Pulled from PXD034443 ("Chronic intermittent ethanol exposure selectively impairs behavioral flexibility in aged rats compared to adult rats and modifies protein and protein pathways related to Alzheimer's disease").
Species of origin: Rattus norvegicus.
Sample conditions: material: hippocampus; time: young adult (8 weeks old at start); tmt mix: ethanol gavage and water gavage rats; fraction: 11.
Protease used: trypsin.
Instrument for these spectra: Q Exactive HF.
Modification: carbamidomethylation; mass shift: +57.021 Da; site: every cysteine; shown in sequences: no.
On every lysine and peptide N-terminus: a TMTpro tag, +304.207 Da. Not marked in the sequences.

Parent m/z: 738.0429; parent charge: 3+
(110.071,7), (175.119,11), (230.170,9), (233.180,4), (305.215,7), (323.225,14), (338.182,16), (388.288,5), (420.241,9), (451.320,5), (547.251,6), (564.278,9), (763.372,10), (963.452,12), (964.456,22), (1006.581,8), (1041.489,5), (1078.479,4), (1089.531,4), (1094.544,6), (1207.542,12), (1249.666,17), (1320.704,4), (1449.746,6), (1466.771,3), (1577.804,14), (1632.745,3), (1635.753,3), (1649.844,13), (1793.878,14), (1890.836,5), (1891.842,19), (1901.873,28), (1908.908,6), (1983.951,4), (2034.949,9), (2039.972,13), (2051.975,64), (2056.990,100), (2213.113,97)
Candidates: {"N[-17.0265]GKDQDAEQAPEYR": 0.65, "NGKDQ[-17.0265]DAEQAPEYR": 0.10}
Precursor neutral mass: 2211.107 Da
Identified fragments for the first candidate: 1249.666 b6; 338.182 y2; 1793.878 y13-NH3; 1577.804 b9; 963.452 y8; 175.119 y1; 763.372 y6; 564.278 y4; 1006.581 b4; 305.215 intact tag; 1449.746 b8; 547.251 y4-NH3; 1078.479 y9; 1320.704 b7